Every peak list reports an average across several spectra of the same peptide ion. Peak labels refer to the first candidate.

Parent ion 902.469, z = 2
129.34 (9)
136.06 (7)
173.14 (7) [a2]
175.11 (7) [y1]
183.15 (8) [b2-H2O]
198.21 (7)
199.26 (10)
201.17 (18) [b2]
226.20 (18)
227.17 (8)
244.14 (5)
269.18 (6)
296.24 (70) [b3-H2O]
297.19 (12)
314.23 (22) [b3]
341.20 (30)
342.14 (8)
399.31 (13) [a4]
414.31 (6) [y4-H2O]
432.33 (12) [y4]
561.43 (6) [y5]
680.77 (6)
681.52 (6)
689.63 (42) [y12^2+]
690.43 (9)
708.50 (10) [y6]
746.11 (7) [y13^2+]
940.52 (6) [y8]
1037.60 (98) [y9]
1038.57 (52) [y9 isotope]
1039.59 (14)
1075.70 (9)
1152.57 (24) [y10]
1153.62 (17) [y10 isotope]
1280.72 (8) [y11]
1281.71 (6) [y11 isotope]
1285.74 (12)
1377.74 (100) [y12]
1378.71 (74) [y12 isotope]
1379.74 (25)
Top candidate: LSIIPQDPTMFEGTVR 0.99
Calculated monoisotopic mass: 1802.9237 Da | Backbone bonds with an ion: 11 of 15 | Residues the ladder does not order: L1-S2, T9-M10, G13-V15

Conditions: Sample from Zea mays. Fragmentation mode: HCD. Fragment m/z values are accurate only to about 0.5.